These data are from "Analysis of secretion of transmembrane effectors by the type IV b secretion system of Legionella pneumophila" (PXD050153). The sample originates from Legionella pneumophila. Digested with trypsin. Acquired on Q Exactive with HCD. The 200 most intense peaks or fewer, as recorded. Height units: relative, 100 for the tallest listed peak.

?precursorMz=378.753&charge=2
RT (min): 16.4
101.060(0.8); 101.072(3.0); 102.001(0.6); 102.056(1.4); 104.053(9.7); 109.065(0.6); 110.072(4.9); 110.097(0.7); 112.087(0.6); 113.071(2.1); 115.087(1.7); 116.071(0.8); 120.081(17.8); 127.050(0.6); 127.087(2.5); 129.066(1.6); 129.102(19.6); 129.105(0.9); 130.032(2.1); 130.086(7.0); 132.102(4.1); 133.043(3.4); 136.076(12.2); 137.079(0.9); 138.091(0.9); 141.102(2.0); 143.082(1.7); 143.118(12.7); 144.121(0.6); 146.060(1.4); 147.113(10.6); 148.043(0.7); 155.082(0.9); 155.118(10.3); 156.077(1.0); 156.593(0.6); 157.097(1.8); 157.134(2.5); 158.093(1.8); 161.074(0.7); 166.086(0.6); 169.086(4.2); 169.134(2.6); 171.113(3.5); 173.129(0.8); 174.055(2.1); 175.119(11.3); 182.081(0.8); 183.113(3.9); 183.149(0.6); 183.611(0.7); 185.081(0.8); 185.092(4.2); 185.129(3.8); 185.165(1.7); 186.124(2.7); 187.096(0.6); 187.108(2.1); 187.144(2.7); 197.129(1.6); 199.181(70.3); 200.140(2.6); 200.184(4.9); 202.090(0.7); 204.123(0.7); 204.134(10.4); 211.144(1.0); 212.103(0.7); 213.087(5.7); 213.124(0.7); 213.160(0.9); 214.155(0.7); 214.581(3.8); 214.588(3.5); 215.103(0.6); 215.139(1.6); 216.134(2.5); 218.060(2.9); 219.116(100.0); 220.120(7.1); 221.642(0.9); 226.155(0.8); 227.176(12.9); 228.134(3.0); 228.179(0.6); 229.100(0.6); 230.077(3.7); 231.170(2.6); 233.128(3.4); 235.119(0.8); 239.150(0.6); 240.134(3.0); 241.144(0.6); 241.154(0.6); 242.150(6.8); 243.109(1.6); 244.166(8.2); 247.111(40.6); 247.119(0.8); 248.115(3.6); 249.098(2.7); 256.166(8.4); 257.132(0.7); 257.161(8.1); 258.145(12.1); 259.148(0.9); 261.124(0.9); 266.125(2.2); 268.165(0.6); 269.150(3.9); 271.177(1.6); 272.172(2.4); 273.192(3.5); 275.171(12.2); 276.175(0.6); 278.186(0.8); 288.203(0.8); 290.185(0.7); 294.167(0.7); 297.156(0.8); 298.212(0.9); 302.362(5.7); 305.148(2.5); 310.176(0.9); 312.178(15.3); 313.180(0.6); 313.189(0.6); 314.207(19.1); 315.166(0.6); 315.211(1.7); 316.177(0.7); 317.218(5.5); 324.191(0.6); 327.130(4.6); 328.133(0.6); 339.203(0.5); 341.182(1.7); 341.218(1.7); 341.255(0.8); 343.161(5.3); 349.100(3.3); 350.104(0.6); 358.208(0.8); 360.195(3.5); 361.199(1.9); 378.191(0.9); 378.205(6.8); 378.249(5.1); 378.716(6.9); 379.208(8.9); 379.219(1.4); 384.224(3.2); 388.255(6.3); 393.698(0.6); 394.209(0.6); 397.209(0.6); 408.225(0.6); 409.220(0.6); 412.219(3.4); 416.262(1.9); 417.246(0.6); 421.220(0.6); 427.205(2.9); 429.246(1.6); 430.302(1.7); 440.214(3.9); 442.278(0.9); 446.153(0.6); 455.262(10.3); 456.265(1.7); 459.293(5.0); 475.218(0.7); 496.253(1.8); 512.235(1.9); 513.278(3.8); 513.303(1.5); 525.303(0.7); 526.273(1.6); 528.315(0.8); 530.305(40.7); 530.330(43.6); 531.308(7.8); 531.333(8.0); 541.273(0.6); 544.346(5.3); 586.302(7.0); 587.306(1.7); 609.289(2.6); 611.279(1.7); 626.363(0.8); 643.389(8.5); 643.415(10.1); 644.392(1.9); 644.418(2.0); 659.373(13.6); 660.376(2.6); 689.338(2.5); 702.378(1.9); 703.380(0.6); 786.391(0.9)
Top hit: IIAAIQK (confidence 99%)
Mods: none
Chemical formula: C35H65N9O9
Theoretical neutral mass: 755.4905 Da
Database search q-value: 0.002
Measured neutral mass: 755.491 Da
Order not fixed by the main ion series: none
Peak assignments:
ion	m/z
imm. Q	101.07
y1-18	129.10
y1-17	130.09
y1	147.11
a2	199.18
a2+i	200.18
b2	227.18
b2+i	228.18
internal IAA	256.17
y2-18	257.16
y2-17	258.15
y2-17+i	259.15
y2	275.17
y2+i	276.18
b3	298.21
internal AIQ	313.19
internal AAIQ	384.22
y3	388.26
y4	459.29
y5-17	513.30
y5	530.33
y5+i	531.33
y6	643.42
y6+i	644.42